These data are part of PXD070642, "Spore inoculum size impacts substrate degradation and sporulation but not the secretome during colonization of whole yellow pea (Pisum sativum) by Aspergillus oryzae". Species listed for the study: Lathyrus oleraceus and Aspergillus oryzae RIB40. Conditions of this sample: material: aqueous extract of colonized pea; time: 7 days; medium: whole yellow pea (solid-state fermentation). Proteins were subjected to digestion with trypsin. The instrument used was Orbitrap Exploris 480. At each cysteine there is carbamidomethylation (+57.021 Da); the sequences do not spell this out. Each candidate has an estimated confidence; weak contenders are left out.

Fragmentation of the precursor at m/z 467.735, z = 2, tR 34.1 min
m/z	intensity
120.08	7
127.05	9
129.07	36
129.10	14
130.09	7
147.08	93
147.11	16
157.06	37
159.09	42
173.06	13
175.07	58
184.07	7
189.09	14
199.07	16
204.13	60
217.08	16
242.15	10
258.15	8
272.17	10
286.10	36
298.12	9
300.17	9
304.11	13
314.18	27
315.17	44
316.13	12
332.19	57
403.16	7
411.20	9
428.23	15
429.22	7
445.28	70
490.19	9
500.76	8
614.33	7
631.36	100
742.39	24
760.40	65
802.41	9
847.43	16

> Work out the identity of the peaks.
[(129.10, "y1-H2O"), (130.09, "y1-NH3"), (147.08, "a2"), (147.11, "y1"), (157.06, "b2-H2O"), (159.09, "immonium W"), (175.07, "b2"), (189.09, "int(SE-CO)"), (199.07, "int(SE-H2O)"), (204.13, "y2"), (217.08, "int(SE)"), (242.15, "int(LQ)"), (272.17, "int(WL-CO)"), (286.10, "b3-H2O"), (298.12, "int(EW-H2O)"), (300.17, "int(WL)"), (304.11, "b3"), (314.18, "y3-H2O"), (315.17, "y3-NH3"), (316.13, "int(EW)"), (332.19, "y3"), (403.16, "int(SEW)"), (428.23, "int(WLQ)"), (445.28, "y4"), (490.19, "b4"), (614.33, "y5-NH3"), (631.36, "y5"), (742.39, "y6-H2O"), (760.40, "y6"), (847.43, "y7")]

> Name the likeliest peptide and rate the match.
{"SSEWLQGK": 0.99}